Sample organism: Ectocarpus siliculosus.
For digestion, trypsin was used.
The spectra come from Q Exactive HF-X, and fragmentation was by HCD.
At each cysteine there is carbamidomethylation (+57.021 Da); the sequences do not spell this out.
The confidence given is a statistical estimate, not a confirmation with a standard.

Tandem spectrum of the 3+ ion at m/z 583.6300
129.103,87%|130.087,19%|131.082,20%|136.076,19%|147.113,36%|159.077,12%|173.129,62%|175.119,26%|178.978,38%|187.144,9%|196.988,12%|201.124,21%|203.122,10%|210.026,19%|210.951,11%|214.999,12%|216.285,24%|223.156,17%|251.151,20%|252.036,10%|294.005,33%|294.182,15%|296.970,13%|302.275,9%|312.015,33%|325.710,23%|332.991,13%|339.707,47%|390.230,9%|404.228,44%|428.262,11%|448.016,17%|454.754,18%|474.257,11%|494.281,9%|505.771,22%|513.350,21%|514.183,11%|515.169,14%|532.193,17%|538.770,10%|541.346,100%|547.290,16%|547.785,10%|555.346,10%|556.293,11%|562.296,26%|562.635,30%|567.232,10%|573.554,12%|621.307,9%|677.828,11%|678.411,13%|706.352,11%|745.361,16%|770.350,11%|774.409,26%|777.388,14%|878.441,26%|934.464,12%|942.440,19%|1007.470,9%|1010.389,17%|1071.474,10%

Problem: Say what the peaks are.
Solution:
541.346: b(5)
129.103: y(1)-H2O
339.707: b(6)(2+)
404.228: b(7)(2+)
147.113: y(1)
562.635: parent-CH4SO(3+) isotope
878.441: y(8)-CH4SO
562.296: parent-CH4SO(3+)
513.350: a(5)
942.440: y(8)
130.087: y(1)-NH3
454.754: b(8)(2+)
547.290: b(10)(2+)
294.182: y(2)
777.388: y(7)-CH4SO
678.411: b(6)
706.352: y(6)-CH4SO
770.350: y(6)
677.828: b(12)(2+)
428.262: b(4)
1071.474: y(9)

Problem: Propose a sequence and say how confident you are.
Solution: RLTGLHETANM[Oxidation]NTFK, very high, 99%

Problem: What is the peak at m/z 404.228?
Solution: m/z 404.228 corresponds to b(7)(2+), i.e. the first 7 residues (RLTGLHE), charge 2+.

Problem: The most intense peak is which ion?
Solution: Peak at m/z 541.346, assigned b(5): the first 5 residues (RLTGL), charge 1+.